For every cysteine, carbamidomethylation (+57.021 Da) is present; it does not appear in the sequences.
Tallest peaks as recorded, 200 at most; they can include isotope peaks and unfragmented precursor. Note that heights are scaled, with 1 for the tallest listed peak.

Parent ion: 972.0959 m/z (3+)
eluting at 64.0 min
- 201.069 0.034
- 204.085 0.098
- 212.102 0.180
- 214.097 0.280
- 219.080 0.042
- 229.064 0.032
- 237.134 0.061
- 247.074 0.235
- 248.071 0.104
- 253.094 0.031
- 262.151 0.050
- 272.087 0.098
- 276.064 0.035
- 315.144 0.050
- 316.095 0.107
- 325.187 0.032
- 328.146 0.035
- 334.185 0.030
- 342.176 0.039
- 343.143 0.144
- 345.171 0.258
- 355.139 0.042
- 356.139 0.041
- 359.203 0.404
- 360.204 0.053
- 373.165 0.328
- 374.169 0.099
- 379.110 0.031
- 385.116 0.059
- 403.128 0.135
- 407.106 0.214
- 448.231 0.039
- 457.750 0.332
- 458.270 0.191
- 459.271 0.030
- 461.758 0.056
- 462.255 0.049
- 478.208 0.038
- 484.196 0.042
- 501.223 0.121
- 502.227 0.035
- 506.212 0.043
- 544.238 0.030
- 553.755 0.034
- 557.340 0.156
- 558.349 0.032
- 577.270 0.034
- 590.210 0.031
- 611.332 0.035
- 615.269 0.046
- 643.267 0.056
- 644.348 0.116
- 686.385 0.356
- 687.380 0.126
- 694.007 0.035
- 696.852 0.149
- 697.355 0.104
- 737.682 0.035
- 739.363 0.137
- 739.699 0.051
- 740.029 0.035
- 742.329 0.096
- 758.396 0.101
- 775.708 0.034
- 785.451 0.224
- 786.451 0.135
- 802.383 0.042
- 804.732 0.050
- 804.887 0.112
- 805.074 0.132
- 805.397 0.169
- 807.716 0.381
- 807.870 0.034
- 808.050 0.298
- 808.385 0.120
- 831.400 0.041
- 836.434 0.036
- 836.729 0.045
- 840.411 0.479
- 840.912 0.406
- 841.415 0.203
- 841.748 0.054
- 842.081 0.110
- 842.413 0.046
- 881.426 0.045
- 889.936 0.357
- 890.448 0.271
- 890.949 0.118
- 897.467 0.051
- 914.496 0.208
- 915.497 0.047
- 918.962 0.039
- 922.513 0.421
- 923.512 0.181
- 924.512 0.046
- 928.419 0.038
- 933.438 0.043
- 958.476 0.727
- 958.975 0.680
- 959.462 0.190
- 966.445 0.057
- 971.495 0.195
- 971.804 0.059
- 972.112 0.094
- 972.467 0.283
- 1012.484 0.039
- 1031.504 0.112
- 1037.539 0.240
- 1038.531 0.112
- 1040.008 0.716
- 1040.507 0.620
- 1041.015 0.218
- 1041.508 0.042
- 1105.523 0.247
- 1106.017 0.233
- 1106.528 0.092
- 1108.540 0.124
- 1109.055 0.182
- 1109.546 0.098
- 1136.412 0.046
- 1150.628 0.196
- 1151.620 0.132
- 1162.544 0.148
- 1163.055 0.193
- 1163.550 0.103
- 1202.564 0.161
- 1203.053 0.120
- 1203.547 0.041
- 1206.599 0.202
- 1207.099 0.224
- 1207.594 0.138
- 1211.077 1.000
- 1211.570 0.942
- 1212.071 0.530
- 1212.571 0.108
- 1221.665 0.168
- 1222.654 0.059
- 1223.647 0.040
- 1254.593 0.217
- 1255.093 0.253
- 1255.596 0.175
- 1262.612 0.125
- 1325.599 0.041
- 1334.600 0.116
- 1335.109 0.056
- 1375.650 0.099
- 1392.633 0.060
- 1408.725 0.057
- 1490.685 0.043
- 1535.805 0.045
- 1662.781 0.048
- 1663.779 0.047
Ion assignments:
262.151 y2
448.231 y3
644.348 y5
758.396 y6
914.496 y7
457.750 y7 2+
696.852 y11 2+
804.887 y13 2+
840.411 y14 2+
889.936 y15 2+
958.476 y16 2+
1040.008 y17 2+
1105.523 y18 2+
1162.544 y19 2+
1211.077 y20 2+
1254.593 y21 2+
836.729 y21 3+
1334.600 y22 2+
928.419 y23 3+
247.074 b2
407.106 b3
1136.412 b9
897.467 y7-NH3
1012.484 y8-NH3
1662.781 y14-NH3
831.400 y14-H2O 2+
881.426 y15-NH3 2+
1031.504 y17-NH3 2+
1202.564 y20-NH3 2+
1325.599 y22-H2O 2+
229.064 b2-H2O
219.080 a2
379.110 a3
212.102 PN internal
237.134 HV internal
248.071 CS internal
276.064 DC internal
343.143 PNM internal
643.267 PNMYH internal
697.355 y11 2+ 13C
840.912 y14 2+ 13C
841.415 y14 2+ 13C2
915.497 y7 13C
958.975 y16 2+ 13C
1040.507 y17 2+ 13C
1041.015 y17 2+ 13C2
1041.508 y17 2+ 13C3
1106.017 y18 2+ 13C
1106.528 y18 2+ 13C2
1163.055 y19 2+ 13C
1163.550 y19 2+ 13C2
1211.570 y20 2+ 13C
1212.071 y20 2+ 13C2
1212.571 y20 2+ 13C3
1255.093 y21 2+ 13C
1255.596 y21 2+ 13C2
1335.109 y22 2+ 13C
1663.779 y14-NH3 13C
Suggested sequence: MDCSPNMYHVASEYTVDRNPVWSR
Assignment confidence: almost certain, 99%
Elemental formula: C124H184N36O40S3; Theoretical neutral mass: 2913.2633 Da; Precursor mass error: +0.9 ppm; Cleavages seen: 17 of 23; Source protein: Reelin (DPMN_131701, A0A9D4FR46); Position in protein: 1998-2021; Measured neutral mass: 2913.266 Da; Residues the ladder does not order: S12-E13, Y14-D17, P20-V21, S23-R24
Likely also present: WWQPVHGGEGKDQWALDHVEVVPSR, 3+, precursor 971.48. Ions: y3 359.203, b2 373.165, y4 458.270, b3 501.223, y5 557.340, y6 686.385, y7 785.451, y8 922.513, y9 1037.539, y10 1150.628, y11 1221.665, b11 1262.612, y13 1535.805

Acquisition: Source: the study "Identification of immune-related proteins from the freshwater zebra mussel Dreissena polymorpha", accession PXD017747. The origin of the sample is Dreissena polymorpha. The digestion used trypsin. Data acquired on Q Exactive HF.